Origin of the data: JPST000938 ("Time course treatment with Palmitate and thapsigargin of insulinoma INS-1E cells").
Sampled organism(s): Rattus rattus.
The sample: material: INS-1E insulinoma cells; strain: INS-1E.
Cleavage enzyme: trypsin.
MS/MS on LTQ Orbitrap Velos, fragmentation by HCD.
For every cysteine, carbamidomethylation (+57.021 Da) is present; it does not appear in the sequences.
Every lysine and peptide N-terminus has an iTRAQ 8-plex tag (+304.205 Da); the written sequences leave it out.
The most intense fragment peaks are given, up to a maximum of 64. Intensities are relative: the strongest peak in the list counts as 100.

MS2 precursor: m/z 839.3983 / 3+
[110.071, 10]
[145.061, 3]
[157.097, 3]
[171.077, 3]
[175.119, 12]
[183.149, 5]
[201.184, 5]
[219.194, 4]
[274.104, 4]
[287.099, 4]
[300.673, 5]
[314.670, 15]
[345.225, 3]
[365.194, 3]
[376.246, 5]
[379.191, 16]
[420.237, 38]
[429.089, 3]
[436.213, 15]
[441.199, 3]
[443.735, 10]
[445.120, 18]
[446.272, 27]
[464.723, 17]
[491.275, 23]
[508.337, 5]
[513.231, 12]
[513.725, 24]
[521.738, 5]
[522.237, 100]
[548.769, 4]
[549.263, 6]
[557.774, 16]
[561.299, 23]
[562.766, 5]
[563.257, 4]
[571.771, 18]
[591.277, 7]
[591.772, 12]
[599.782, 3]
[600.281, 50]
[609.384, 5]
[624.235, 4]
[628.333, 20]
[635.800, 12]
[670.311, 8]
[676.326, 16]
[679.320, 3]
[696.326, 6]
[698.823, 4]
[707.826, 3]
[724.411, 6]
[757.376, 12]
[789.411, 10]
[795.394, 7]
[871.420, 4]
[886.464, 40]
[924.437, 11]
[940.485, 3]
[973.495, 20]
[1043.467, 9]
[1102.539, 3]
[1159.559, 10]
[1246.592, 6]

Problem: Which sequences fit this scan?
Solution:
- DAHENGDVGASGESPLDDTAVR: 99%

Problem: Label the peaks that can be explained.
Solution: 175.119 (y1), 345.225 (y3), 446.272 (y4), 561.299 (y5), 676.326 (y6), 789.411 (y7), 886.464 (y8), 443.735 (y8^2+), 973.495 (y9), 1102.539 (y10), 1159.559 (y11), 1246.592 (y12), 420.237 (b1), 491.275 (b2), 628.333 (b3), 314.670 (b3^2+), 757.376 (b4), 379.191 (b4^2+), 871.420 (b5), 436.213 (b5^2+), 464.723 (b6^2+), 1043.467 (b7), 522.237 (b7^2+), 571.771 (b8^2+), 600.281 (b9^2+), 635.800 (b10^2+), 679.320 (b11^2+), 707.826 (b12^2+), 513.231 (b7-H2O^2+), 513.725 (b7-NH3^2+), 562.766 (b8-H2O^2+), 563.257 (b8-NH3^2+), 591.277 (b9-H2O^2+), 591.772 (b9-NH3^2+), 670.311 (b11-H2O^2+), 698.823 (b12-H2O^2+), 145.061 (int SG), 157.097 (int VG), 274.104 (int SGE), 287.099 (int NGD), 441.199 (int PLDD), 110.071 (Imm-H)

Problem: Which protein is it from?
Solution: Golgi-associated PDZ and coiled-coil motif-containing protein (Gopc, A0A8I5ZTW6, Rattus norvegicus), residues 429 to 450.

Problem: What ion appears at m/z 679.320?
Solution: Peak at m/z 679.320, assigned b11^2+: the first 11 residues (DAHENGDVGAS), charge 2+.

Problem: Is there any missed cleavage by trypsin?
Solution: None present.

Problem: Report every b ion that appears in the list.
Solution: b1, b2, b3, b4, b5, b6, b7, b8, b9, b10, b11 and b12.